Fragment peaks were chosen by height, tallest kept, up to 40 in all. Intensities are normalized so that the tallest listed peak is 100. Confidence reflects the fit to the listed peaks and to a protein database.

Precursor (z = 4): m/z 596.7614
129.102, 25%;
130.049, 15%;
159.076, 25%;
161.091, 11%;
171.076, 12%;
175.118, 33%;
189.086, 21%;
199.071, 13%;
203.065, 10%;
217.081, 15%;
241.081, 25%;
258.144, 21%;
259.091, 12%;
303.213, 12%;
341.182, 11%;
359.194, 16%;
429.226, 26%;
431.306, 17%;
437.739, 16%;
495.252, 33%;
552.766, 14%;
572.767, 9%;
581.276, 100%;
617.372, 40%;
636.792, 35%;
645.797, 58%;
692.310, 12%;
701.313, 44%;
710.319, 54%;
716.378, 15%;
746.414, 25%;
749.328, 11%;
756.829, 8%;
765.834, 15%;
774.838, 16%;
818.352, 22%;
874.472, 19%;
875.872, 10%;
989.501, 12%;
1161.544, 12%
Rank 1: TGVTSTSDSEEEGDDQEGEKKR - 0.99
Modified residues: none
Chemical formula: C92H150N28O46
Matched intensity: 92%
From protein: PC4 and SFRS1-interacting protein (PSIP1, O75475)
Protein positions: 267-288
Order not shown by the fragments: T1-G2, S5-S7, G18-E19
Annotation:
- 159.076: b2
- 161.091: internal-TS-CO
- 171.076: internal-TS-H2O
- 175.118: y1
- 189.086: internal-TS
- 199.071: internal-SE-H2O
- 203.065: internal-SD
- 217.081: internal-SE
- 241.081: internal-EE-H2O
- 258.144: b3
- 259.091: internal-EE
- 303.213: y2
- 341.182: b4-H2O
- 359.194: b4
- 429.226: y7-NH3²⁺
- 431.306: y3
- 437.739: y7²⁺
- 495.252: y8²⁺
- 552.766: y9²⁺
- 572.767: y10-NH3²⁺
- 581.276: y10²⁺
- 617.372: y5
- 636.792: y11-H2O²⁺
- 645.797: y11²⁺
- 701.313: y12-H2O²⁺
- 710.319: y12²⁺
- 746.414: y6
- 749.328: b8
- 765.834: y13-H2O²⁺
- 774.838: y13²⁺
- 818.352: y14²⁺
- 874.472: y7
- 875.872: y15²⁺
- 989.501: y8
- 1161.544: y10

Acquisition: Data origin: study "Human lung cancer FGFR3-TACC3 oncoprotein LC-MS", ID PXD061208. Sample species: Homo sapiens. Conditions of this sample: strain: A549; material: cell lysate immunoprecipitate; genotype: FGFR3 overexpression; extract: anti-FLAG immunoprecipitation. The digesting enzyme was trypsin. Acquired on Orbitrap Exploris 480 with HCD.